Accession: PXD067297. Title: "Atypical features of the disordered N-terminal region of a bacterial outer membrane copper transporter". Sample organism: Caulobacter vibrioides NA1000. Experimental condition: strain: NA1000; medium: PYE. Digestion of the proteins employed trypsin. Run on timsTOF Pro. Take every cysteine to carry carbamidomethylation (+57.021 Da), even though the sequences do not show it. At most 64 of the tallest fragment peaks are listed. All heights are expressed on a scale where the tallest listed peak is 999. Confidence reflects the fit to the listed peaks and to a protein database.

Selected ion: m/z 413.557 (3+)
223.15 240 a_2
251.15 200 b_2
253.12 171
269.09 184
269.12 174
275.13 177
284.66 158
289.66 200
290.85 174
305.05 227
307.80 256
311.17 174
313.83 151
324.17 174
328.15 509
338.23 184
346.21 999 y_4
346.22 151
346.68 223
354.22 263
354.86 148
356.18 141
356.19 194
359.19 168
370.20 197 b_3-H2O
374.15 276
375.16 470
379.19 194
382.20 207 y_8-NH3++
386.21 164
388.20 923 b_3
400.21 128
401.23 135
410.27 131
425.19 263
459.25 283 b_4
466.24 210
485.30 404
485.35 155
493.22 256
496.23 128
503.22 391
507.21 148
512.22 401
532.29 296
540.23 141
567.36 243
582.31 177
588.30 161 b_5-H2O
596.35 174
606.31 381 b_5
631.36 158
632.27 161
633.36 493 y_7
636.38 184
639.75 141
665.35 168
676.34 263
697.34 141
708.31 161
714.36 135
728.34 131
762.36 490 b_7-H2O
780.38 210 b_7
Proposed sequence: LHHAFSSIAAGK
P(correct): 90%
Modified residues: none
Chemical formula: C56H87N17O15
Theoretical neutral mass: 1237.6568 Da
Bonds covered: 6 of 11
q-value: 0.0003
Species: Caulobacter vibrioides
Precursor neutral mass: 1237.649 Da
Peptide ends: one end was not made by the enzyme